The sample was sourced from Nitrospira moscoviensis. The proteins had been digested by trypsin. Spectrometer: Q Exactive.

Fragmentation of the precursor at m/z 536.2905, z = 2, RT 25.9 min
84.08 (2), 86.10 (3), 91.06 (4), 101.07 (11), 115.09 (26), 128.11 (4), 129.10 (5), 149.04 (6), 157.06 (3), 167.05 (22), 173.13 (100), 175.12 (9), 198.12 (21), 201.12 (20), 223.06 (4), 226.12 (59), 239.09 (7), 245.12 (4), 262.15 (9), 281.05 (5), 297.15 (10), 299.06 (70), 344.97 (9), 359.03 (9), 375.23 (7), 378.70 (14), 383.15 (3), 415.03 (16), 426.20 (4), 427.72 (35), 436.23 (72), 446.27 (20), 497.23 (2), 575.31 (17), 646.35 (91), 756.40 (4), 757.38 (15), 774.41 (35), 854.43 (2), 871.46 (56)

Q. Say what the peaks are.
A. 173.13: a(2), 646.35: y(6), 436.23: y(8)++, 226.12: internal-PQ, 871.46: y(8), 427.72: y(8)-NH3++, 774.41: y(7), 198.12: internal-PQ-CO, 446.27: y(4), 201.12: b(2), 575.31: y(5), 757.38: y(7)-NH3, 378.70: y(7)-H2O++, 101.07: imm(Q), 297.15: internal-PQA, 175.12: y(1), 262.15: y(2), 375.23: y(3), 426.20: internal-PQAE, 245.12: y(2)-NH3, 756.40: y(7)-H2O, 86.10: imm(L/I), 497.23: internal-PQAEA, 854.43: y(8)-NH3

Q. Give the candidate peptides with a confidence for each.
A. TVPQAEALSR
ID confidence: 99%
Other contenders: -

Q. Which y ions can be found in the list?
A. y1, y2, y3, y4, y5, y6, y7 and y8.

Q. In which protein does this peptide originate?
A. Adenylate kinase (adk, A0A0K2G9N7), residues 89 to 98.

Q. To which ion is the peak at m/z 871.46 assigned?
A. m/z 871.46: y(8), the last 8 residues (PQAEALSR), charge 1+.

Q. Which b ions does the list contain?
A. b2.